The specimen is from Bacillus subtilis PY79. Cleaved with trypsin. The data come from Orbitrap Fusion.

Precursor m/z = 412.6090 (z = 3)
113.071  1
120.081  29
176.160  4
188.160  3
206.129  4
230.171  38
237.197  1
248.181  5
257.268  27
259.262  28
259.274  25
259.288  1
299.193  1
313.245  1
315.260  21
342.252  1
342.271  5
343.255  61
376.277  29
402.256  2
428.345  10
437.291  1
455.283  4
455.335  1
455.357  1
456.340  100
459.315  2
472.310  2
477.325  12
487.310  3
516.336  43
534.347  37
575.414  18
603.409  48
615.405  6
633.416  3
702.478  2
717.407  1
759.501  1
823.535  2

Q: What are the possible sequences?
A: [TMT6plex]-ILFVGTK[TMT6plex] (very high)

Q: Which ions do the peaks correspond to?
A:
F immonium: 120.081
cleaved tag: 230.171
a1: 315.260
b1: 343.255
y1: 376.277
a2: 428.345
b2: 456.340
y2-H2O: 459.315
y2: 477.325
y3-H2O: 516.336
y3: 534.347
a3: 575.414
b3: 603.409
y4-H2O: 615.405
y4: 633.416
b4: 702.478
b5: 759.501